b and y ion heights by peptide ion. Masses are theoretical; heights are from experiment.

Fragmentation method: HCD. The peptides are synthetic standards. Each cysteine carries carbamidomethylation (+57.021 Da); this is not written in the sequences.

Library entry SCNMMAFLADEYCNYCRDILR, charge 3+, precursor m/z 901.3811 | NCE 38
175.119, 60.4 y1
248.070, 100.0 b2
288.203, 10.7 y2
362.113, 55.3 b3
401.287, 53.6 y3
493.153, 16.4 b4
516.314, 12.4 y4
555.280, 3.1 y8++
635.295, 2.3 y9++
716.827, 12.0 y10++
781.348, 45.8 y11++
838.861, 5.0 y12++
874.380, 11.3 y13++
930.922, 15.9 y14++
1004.456, 16.8 y15++
1039.975, 23.7 y16++
1105.495, 12.3 y17++
1228.037, 5.5 y19++

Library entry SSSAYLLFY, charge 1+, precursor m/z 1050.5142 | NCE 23
329.150, 7.7 y2
333.140, 2.4 b4
442.234, 3.6 y3
496.204, 17.4 b5
555.318, 11.3 y4
609.288, 76.3 b6
718.381, 7.1 y5
722.372, 100.0 b7
789.418, 2.1 y6
869.440, 63.4 b8
876.450, 2.8 y7

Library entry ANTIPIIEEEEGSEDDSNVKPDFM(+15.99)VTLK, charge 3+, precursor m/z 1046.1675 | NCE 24
186.087, 4.5 b2
287.135, 23.5 b3
361.245, 1.1 y3
400.219, 9.0 b4
497.272, 0.7 b5
723.440, 0.9 b7
754.417, 1.6 y6
812.898, 0.6 y14++
920.935, 1.0 y16++
949.446, 4.2 y17++
966.496, 5.2 y8
1013.967, 2.2 y18++
1078.489, 2.9 y19++
1094.591, 1.4 y9
1143.010, 4.6 y20++
1207.531, 10.5 y21++
1264.073, 9.1 y22++
1320.615, 2.1 y23++
1369.142, 100.0 y24++
1425.684, 1.5 y25++
1476.208, 1.6 y26++
1509.762, 0.8 y13
1897.885, 0.7 y17

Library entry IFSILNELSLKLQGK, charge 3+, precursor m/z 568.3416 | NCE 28
261.160, 23.2 b2
348.192, 4.9 b3
565.332, 7.3 y10++
621.874, 22.8 y11++
678.417, 9.9 y12++
721.932, 100.0 y13++
773.488, 5.2 y7
795.467, 29.4 y14++
1129.658, 3.8 y10

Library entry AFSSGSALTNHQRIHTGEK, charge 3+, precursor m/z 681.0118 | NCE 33
147.113, 12.1 y1
219.113, 21.3 b2
306.145, 5.2 b3
333.177, 6.7 y3
434.225, 16.2 y4
571.283, 8.8 y5
610.318, 4.5 y10++
660.842, 14.5 y11++
717.384, 16.1 y12++
752.903, 13.3 y13++
796.419, 15.0 y14++
804.406, 5.7 b15++
824.929, 29.9 y15++
840.469, 6.5 y7
868.445, 40.0 y16++
911.961, 100.0 y17++
1105.586, 5.3 y9
1219.629, 5.1 y10
1320.677, 5.8 y11

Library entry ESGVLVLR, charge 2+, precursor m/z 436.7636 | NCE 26
175.119, 6.7 y1
217.082, 4.2 b2
250.681, 4.1 y4++
274.103, 3.6 b3
288.203, 28.2 y2
300.216, 1.8 y5++
328.726, 0.7 y6++
372.242, 0.7 y7++
373.172, 1.9 b4
387.271, 43.9 y3
486.256, 0.7 b5
500.355, 100.0 y4
585.324, 0.1 b6
599.424, 4.4 y5
656.445, 23.4 y6
743.477, 5.7 y7

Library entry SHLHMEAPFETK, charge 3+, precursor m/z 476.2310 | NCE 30
147.113, 22.2 y1
225.098, 40.4 b2
238.124, 15.7 b4++
248.160, 54.6 y2
303.644, 20.1 b5++
311.166, 52.9 y5++
338.182, 32.7 b3
346.684, 3.8 y6++
368.166, 84.6 b6++
377.203, 14.0 y3
403.684, 58.2 b7++
452.211, 29.9 b8++
475.241, 90.1 b4
524.271, 25.5 y4
525.745, 7.1 b9++
590.266, 6.6 b10++
601.797, 15.9 y10++
606.282, 16.8 b5
621.324, 100.0 y5
670.327, 3.3 y11++
692.361, 42.0 y6
735.324, 20.7 b6
806.361, 44.4 b7
821.404, 22.7 y7
952.444, 17.8 y8
1050.483, 6.0 b9
1179.525, 1.1 b10

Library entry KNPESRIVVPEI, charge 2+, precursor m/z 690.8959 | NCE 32
132.102, 4.6 y1
243.145, 21.2 b2
261.145, 6.1 y2
356.690, 1.5 b6++
358.197, 100.0 y3
413.233, 2.0 b7++
457.266, 7.9 y4
462.767, 8.7 b8++
469.241, 1.9 b4
512.301, 13.9 b9++
560.827, 5.9 b10++
569.827, 2.2 y10++
625.349, 11.3 b11++
712.374, 2.1 b6
825.458, 2.2 b7
912.551, 8.2 y8
924.526, 11.5 b8
1023.595, 45.9 b9
1041.594, 2.5 y9
1120.647, 1.7 b10
1138.647, 67.2 y10
1249.690, 2.1 b11
1252.690, 11.4 y11

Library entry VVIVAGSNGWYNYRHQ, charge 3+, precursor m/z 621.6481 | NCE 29
147.076, 100.0 y1
199.144, 31.6 b2
284.135, 8.6 y2
312.228, 14.7 b3
440.236, 3.9 y3
562.257, 5.6 y8++
691.305, 14.2 y11++
717.343, 10.0 y5
726.824, 35.2 y12++
776.358, 12.3 y13++
832.900, 18.5 y14++
858.934, 16.8 b15++
880.406, 16.9 y6
983.531, 4.7 b10
1123.507, 5.9 y8

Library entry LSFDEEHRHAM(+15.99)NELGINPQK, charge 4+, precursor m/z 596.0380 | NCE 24
147.113, 3.0 y1
186.616, 1.2 y3++
201.123, 22.8 b2
243.637, 2.3 y4++
275.171, 1.4 y2
300.179, 2.6 y5++
328.690, 3.2 y6++
372.224, 20.0 y3
385.232, 3.4 y7++
463.219, 0.9 b4
486.267, 28.4 y4
495.218, 2.1 b12+++
538.232, 61.3 b13+++
554.283, 1.2 y14+++
575.927, 5.3 b14+++
576.265, 6.9 b9++
594.934, 5.6 b15+++
597.297, 0.9 y15+++
599.351, 8.6 y5
611.784, 0.7 b10++
615.811, 0.7 y11++
640.311, 3.5 y16+++
656.373, 87.1 y6
670.643, 1.7 b17+++
678.653, 7.6 y17+++
685.301, 2.4 b11++
702.994, 0.6 b18+++
727.676, 79.0 y18+++
742.323, 5.5 b12++
745.680, 1.5 b19+++
756.687, 100.0 y19+++
762.391, 1.0 y13++
769.457, 19.5 y7
806.844, 70.2 b13++
830.920, 0.6 y14++
863.386, 9.1 b14++
891.897, 34.8 b15++
898.499, 0.9 y8
948.439, 6.1 b16++
1005.460, 2.2 b17++
1012.542, 0.6 y9